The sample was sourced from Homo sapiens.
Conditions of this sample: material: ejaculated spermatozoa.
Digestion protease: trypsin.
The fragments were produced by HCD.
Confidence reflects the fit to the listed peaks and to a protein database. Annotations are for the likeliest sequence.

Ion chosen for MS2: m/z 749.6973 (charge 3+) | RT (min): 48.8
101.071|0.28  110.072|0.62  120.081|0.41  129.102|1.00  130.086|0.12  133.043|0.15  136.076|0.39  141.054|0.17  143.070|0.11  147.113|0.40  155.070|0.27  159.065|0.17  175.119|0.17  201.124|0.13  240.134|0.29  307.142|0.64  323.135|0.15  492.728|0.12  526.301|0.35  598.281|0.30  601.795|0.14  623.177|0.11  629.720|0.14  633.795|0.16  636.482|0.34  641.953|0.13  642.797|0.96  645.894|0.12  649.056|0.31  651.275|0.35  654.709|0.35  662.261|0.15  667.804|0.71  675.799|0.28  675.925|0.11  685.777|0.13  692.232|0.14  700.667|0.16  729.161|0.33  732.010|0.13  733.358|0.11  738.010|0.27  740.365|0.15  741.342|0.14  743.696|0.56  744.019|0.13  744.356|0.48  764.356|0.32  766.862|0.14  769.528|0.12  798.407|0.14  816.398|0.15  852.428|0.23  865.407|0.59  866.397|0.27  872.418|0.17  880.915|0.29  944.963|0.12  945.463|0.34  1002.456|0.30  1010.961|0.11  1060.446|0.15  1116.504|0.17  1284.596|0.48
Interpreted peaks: y1-H2O (129.102), y11 2+ (642.797), y2 (307.142), immonium H (110.072), y7 (865.407), parent-H2O 3+ (743.696), y11 (1284.596), immonium F (120.081), y1 (147.113), y5 (651.275), b8-H2O (945.463), y6 (764.356), y8 (1002.456), b5-H2O (598.281), y15 2+ (880.915), immonium Q (101.071), y9 (1116.504), y11-H2O 2+ (633.795), b7 (816.398), immonium C(cam) (133.043), y13 2+ (766.862), VT internal (201.124), parent-NH3 3+ (744.019), y1-NH3 (130.086), y16 2+ (944.963), y8-H2O 2+ (492.728), b13-H2O 2+ (733.358)
Leading candidate: ETQKEVTFPANHTISQEC(cam)K (high, 99%)
Modifications: carbamidomethylation on C18
Chemical formula: C95H151N27O34S
Calculated mass: 2246.0637 Da
Mass error: +2.8 ppm
Share of listed intensity explained: 54%
Cleavages seen: 12 of 18
Protein match: Testis-specific serine/threonine-protein kinase 4 (TSSK4, Q6SA08)
Residues: 250-268
Neutral mass: 2246.070 Da